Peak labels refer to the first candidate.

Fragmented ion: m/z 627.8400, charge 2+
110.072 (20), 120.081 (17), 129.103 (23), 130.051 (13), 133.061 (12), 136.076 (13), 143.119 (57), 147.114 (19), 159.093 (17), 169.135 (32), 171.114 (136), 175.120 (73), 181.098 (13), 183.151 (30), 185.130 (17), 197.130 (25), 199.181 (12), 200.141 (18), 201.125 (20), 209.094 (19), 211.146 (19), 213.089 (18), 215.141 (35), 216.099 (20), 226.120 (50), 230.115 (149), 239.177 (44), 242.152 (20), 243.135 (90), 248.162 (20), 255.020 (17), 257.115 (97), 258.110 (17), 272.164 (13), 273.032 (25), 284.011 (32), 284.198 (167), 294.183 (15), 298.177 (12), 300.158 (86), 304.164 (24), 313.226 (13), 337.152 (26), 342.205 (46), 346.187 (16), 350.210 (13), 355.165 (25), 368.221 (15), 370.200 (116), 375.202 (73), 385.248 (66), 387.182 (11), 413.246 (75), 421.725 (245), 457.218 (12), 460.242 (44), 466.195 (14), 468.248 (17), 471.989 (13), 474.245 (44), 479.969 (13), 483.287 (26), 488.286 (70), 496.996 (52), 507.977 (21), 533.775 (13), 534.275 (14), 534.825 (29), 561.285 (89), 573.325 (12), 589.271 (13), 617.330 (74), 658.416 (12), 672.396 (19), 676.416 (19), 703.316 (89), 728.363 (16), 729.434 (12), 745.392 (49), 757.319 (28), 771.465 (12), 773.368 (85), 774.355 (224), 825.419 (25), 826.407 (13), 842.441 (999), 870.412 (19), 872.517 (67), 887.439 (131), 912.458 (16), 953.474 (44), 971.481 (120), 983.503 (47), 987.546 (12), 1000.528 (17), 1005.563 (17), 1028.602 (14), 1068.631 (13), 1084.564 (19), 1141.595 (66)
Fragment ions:
143.119 a2
171.114 b2
175.120 y1
185.130 int(LA)
215.141 int(LE-CO)
226.120 int(PQ)
230.115 int(QE-CO)
243.135 int(LE)
258.110 int(QE)
284.198 b3
300.158 int(GLE)
304.164 y2
337.152 int(EPQ-H2O)
355.165 int(EPQ)
375.202 y3
385.248 a4
413.246 b4
421.725 y7^2
468.248 int(LEPQ)
488.286 y4
534.275 y9-NH3^2
617.330 y5
728.363 y6-NH3
745.392 y6
825.419 y7-NH3
842.441 y7
953.474 y8-H2O
971.481 y8
1084.564 y9
1141.595 y10
Ranking: {"LGLEPQELAER": 0.99}
Mass error: +3.1 ppm
Explained intensity: 58%
Backbone bonds with an ion: 10 of 10
Stretches of unproven order: none

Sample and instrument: Species sampled: Homo sapiens. Precursor fragmentation: HCD.